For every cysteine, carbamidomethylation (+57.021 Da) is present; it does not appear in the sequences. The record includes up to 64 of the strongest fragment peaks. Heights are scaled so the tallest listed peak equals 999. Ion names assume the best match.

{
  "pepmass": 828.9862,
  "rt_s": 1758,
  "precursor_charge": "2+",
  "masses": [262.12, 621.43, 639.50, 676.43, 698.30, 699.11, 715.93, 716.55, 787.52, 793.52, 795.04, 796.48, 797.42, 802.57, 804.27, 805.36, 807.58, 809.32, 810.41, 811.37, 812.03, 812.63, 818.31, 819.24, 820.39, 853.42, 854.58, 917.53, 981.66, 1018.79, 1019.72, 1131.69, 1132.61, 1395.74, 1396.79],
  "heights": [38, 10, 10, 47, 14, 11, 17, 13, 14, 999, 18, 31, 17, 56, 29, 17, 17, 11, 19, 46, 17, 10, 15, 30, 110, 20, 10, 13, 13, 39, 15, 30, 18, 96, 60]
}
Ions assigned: 262.12: y2, 676.43: y6, 804.27: y7, 805.36: y7 iso1, 981.66: b9, 1131.69: y10, 1132.61: y10 iso1, 1395.74: b13, 1396.79: b13 iso1
Proposed sequence: IIGNKLTLKGEIDSR, 0.99
Formula: C72H129N21O23; Precursor mass error: +0.5 ppm; Backbone bonds with an ion: 4 of 14; From protein: Platelet-activating factor acetylhydrolase (Pla2g7, Q60963); Position in protein: 363-377

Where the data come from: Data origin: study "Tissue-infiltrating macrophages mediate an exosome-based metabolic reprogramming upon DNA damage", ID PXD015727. Taxonomy: Mus musculus. Proteins were subjected to digestion with trypsin. MS/MS acquired on LTQ Orbitrap. MS2 resolution: low (0.5 m/z tolerance).